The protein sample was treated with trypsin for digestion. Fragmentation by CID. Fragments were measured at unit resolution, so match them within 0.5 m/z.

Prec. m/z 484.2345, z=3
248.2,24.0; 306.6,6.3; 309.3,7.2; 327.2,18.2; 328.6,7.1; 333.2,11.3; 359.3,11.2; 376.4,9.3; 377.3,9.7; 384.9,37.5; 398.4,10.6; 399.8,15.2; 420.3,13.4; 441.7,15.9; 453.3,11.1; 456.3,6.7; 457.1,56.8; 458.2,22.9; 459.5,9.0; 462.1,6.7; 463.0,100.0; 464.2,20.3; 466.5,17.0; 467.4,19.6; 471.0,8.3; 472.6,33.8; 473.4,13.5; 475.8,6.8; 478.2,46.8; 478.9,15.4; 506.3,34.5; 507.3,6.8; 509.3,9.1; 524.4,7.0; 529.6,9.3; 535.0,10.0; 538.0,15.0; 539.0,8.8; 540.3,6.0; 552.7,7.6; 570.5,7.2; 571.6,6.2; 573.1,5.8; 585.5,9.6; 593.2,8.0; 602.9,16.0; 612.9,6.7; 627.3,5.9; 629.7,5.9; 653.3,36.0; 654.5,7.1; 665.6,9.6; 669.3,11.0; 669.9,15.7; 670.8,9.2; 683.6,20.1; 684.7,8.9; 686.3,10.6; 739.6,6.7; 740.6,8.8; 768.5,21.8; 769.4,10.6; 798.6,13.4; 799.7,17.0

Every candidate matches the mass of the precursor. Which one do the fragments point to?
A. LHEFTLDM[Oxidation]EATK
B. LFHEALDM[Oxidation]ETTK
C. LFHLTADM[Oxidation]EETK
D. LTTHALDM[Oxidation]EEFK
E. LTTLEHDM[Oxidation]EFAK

C = LFHLTADM[Oxidation]EETK. Series b and y, matched ions: 3 for A, 6 for B, 17 for C, 6 for D and 2 for E.

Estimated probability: 99%
Annotated peaks: 248.2 -> y2; 359.3 -> y3-H2O; 377.3 -> y3; 384.9 -> y6^2; 398.4 -> b3; 399.8 -> b7^2; 420.3 -> y7^2; 471.0 -> y8^2; 478.2 -> p-H2O^3; 506.3 -> y4; 507.3 -> y4 iso1; 538.0 -> b9^2; 653.3 -> y5; 654.5 -> y5 iso1; 669.3 -> y11^2; 683.6 -> b6; 684.7 -> b6 iso1; 768.5 -> y6; 769.4 -> y6 iso1; 798.6 -> b7